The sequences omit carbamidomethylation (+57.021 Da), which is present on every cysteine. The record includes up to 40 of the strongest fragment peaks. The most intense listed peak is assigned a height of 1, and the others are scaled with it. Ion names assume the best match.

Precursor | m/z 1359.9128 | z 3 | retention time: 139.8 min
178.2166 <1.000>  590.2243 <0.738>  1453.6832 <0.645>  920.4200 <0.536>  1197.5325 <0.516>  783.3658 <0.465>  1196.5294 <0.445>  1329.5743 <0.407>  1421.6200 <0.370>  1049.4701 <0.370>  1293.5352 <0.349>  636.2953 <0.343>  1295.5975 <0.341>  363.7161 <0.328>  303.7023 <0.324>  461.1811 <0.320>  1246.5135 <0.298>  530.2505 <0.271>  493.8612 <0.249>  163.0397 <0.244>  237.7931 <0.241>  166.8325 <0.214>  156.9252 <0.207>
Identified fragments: b3 at 461.1811, b4 at 590.2243, y5 at 636.2953, y6 at 783.3658, y7 at 920.4200, y8 at 1049.4701, y9 at 1196.5294, y9 M+1 at 1197.5325, b9 at 1293.5352, y10 at 1295.5975, y12 at 1453.6832
Rank 1: [-17.0265]-QYWEYQFQHQPSQEECEGSSLSAVFEHFAMMQR
How sure: 90%
Mods: cyclisation to pyroglutamate on the N-terminus | Molecular formula: C180H249N47O57S3 | Theoretical neutral mass: 4076.7193 Da | Mass error: -0.7 ppm | Explained intensity: 55% | Bonds covered: 10 of 32 | Source protein: Vitronectin (VTN, P04004) | Protein's organism: Homo sapiens | Precursor neutral mass: 4076.717 Da

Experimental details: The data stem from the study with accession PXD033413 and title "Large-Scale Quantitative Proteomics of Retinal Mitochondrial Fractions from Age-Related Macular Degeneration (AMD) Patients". The sample was obtained from Homo sapiens. The sample: material: retinal pigment epithelium, organelle-enriched fraction; clinical group: early AMD (Minnesota Grading System stage 2). Protein cleavage by trypsin. Mass spectrometer used: Orbitrap Fusion Lumos.